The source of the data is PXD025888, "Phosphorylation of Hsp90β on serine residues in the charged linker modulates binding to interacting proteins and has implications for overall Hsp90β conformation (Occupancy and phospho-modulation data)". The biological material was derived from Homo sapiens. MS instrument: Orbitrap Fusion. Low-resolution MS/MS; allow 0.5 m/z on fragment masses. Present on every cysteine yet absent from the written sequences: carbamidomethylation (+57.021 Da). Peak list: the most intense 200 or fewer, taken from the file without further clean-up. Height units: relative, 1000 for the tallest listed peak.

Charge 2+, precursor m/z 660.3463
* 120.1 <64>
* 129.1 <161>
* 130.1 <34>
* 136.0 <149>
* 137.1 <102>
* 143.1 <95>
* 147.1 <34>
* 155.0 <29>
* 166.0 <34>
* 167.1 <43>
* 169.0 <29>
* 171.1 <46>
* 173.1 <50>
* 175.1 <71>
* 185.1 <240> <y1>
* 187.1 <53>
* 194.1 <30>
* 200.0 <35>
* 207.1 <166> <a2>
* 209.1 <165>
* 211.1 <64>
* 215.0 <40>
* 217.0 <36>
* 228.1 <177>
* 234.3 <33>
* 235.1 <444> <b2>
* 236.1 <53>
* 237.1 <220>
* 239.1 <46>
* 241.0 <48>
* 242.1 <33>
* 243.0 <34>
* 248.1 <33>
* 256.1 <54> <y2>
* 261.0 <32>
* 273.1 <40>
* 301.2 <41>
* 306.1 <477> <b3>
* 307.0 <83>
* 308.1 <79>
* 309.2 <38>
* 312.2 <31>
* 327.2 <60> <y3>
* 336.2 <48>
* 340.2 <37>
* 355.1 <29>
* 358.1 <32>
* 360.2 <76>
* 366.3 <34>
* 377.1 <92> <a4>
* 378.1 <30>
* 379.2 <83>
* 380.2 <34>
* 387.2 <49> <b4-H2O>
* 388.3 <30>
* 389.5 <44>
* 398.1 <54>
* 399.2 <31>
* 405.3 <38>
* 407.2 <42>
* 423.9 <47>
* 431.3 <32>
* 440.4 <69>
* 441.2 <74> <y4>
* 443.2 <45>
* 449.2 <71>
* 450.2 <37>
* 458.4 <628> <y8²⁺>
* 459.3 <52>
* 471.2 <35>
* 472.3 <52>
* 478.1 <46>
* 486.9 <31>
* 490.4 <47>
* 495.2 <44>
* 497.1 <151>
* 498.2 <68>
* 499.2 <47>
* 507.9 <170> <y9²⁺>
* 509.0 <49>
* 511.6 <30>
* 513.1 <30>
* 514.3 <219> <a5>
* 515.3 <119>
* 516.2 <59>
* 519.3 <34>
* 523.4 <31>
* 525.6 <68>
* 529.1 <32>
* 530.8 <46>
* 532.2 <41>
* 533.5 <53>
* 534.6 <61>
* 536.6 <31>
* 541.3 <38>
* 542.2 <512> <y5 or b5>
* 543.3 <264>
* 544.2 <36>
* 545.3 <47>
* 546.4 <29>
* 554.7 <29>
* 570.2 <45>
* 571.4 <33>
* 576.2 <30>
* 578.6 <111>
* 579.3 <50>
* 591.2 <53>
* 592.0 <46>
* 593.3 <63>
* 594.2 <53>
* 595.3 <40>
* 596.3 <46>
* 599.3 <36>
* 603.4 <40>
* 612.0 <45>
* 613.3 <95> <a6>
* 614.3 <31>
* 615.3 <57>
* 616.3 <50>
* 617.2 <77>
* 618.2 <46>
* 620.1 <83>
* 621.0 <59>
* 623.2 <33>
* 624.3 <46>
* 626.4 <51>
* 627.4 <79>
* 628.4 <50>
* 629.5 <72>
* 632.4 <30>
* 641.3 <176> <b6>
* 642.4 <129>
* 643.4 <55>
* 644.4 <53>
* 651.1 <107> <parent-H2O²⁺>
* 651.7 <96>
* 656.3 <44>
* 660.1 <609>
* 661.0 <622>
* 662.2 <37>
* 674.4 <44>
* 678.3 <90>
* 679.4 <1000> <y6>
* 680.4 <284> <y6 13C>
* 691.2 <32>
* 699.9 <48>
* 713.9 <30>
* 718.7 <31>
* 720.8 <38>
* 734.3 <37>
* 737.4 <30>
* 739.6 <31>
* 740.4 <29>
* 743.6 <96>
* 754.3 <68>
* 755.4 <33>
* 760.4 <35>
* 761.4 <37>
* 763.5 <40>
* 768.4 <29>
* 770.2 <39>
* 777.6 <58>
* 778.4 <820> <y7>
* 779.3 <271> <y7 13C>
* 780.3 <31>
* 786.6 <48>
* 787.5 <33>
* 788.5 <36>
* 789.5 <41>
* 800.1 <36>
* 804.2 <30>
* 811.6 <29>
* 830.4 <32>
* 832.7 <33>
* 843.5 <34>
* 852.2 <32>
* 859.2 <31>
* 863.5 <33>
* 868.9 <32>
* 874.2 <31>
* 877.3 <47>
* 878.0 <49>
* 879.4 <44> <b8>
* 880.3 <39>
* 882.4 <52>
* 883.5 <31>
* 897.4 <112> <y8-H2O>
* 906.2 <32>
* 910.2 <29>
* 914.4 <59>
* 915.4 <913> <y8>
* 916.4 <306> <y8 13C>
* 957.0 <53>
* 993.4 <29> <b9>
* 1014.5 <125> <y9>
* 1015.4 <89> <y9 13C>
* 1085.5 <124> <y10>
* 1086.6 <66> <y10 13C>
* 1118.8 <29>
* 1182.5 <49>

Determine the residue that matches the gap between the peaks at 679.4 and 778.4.
The gap amounts to 99.0; the matching residue is valine (V) at residue mass 99.1.

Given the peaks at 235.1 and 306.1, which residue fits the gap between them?
gap=71.0; residue=alanine (A); residue mass=71.0

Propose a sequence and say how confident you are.
YAAVHVHTNAAR(+10) - secure, 99%

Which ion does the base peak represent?
Peak m/z 679.4 -> y6: the last 6 residues (HTNAAR), charge 1+.

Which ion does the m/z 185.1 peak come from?
The signal at m/z 185.1 corresponds to y1, namely the last residue (R), charge 1+.

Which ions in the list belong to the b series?
b2, b3, b6, b8 and b9.